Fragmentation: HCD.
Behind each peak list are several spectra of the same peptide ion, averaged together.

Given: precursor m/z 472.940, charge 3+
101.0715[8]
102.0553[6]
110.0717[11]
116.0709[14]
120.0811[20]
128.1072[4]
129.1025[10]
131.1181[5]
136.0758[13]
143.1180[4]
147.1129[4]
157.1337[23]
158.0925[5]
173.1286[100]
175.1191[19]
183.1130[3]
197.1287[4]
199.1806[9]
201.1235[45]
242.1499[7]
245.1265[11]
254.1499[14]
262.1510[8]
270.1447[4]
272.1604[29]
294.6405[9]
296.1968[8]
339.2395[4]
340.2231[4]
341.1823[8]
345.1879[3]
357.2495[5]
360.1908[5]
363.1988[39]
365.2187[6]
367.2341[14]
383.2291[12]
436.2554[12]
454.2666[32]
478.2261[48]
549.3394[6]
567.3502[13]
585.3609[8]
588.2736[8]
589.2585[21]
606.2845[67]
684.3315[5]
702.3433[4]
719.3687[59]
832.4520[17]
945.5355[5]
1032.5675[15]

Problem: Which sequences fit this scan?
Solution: SLAISLILQDTSR (99%)

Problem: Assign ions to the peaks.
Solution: 101.07 [Q immonium], 158.09 [y1-NH3], 173.13 [a2], 175.12 [y1], 183.11 [b2-H2O], 201.12 [b2], 242.15 [LQ internal], 245.13 [y2-NH3], 254.15 [b3-H2O], 262.15 [y2], 272.16 [b3], 294.64 [y5-H2O(2+)], 345.19 [y3-H2O], 360.19 [y6(2+)], 363.20 [y3], 367.23 [b4-H2O], 454.27 [b5-H2O], 478.23 [y4], 567.35 [b6-H2O], 585.36 [b6], 588.27 [y5-H2O], 589.26 [y5-NH3], 606.28 [y5], 702.34 [y6-NH3], 719.37 [y6], 832.45 [y7], 945.54 [y8], 1032.57 [y9]